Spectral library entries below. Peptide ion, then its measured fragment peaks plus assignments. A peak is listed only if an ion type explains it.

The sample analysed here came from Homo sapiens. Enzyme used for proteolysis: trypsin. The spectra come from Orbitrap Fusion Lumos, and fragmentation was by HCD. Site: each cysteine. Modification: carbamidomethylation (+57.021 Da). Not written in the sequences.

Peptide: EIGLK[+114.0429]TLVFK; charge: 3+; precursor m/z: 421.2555
120.080 = 100 <imm F>,
129.102 = 66 <y1-H2O>,
130.086 = 29 <y1-NH3>,
147.112 = 62 <y1>,
197.128 = 63 <y3++>,
215.139 = 86 <a2>,
225.124 = 16 <b2-H2O>,
294.181 = 97 <y2>,
393.247 = 54 <y3>,
506.335 = 29 <y4>,
607.386 = 29 <y5>
Match probability: 0.99